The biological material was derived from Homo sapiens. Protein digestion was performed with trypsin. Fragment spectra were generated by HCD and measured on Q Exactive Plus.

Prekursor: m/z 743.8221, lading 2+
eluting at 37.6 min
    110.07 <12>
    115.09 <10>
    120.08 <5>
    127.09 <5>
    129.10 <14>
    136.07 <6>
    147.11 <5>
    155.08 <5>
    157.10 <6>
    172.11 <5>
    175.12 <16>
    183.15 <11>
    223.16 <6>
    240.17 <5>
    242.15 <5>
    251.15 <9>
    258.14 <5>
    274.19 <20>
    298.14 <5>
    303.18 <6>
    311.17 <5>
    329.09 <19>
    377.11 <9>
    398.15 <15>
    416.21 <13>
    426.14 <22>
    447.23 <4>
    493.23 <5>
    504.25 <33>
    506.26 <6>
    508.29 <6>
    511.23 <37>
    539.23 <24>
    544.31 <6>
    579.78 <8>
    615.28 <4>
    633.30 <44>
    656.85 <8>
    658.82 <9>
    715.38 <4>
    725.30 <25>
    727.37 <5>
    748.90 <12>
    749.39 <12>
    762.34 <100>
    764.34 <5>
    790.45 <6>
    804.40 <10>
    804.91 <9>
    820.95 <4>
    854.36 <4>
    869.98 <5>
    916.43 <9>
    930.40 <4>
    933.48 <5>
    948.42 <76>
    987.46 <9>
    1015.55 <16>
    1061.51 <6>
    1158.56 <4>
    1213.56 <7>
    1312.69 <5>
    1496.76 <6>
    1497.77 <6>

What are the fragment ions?
| m/z | ion |
|---|---|
| 175.12 | y1 +R |
| 303.18 | y3 +GA |
| 447.23 | y5 +GS |
| 504.25 | y6 +G |
| 633.30 | y7 +E |
| 762.34 | y8 +E |
| 948.42 | y9 +W |
| 1061.51 | y10 +L |
| 1158.56 | y11 +P |
| 579.78 | y11^2+ |
| 329.09 | b3 +(-17.03)-QC(+57.02)G |
| 426.14 | b4 +P |
| 539.23 | b5 +L |
| 725.30 | b6 +W |
| 854.36 | b7 +E |
| 615.28 | y7-18 |
| 930.40 | y9-18 |
| 398.15 | a4 |
| 511.23 | a5 |
| 127.09 | internal GP-28 |
| 155.08 | internal GP |

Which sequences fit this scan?
(-17.03)-QC(+57.02)GPLWEEGGSGAR
Confidence: 99%

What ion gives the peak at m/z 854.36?
The peak at m/z 854.36 is b7: the first 7 residues (QCGPLWE), charge 1+.

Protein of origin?
OTU domain-containing protein 3 (OTUD3, Q5T2D3), residues 293 to 306.

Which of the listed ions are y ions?
y1, y3, y5, y6, y7, y8, y9, y10 and y11.